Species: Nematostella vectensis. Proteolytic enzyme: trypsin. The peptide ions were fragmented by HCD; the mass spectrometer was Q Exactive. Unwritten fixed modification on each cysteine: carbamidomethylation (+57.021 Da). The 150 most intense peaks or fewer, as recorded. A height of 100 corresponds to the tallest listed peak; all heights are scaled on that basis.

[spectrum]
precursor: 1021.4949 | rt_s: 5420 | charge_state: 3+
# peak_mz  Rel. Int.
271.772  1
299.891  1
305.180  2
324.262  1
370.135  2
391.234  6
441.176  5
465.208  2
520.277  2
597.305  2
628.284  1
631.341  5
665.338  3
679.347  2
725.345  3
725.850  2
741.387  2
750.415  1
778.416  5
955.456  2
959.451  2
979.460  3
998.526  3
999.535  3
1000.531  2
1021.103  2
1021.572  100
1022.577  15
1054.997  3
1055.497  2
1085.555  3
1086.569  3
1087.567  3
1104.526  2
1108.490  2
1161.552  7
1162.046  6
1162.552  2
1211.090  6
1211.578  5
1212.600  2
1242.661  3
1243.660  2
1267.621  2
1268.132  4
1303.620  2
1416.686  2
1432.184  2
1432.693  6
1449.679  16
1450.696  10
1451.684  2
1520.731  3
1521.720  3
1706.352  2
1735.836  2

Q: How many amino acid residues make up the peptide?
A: Residue count: 30.

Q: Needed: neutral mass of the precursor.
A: 3061.463 Da, the result of (m/z minus 1.00728) times 3.

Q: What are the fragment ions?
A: 305.180 y3, 465.208 y4, 628.284 y5, 979.460 y8, 1108.490 y9, 1449.679 y12, 725.345 y12^2, 1520.731 y13, 1735.836 y15, 1054.997 y19^2, 1104.526 y20^2, 1211.090 y22^2, 1267.621 y23^2, 1432.184 y28^2, 741.387 b9, 1161.552 b24^2, 959.451 y17-NH3^2, 441.176 b6-NH3, 725.850 y12^2 M+1, 1055.497 y19^2 M+1, 1162.046 b24^2 M+1, 1162.552 b24^2 M+2, 1268.132 y23^2 M+1

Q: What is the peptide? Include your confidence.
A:
1) AQGSGGAIVNVSSQASQAPLMEHTLYCASK | 0.99

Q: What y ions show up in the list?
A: y3, y4, y5, y8, y9, y12, y13, y15, y19, y20, y22, y23 and y28.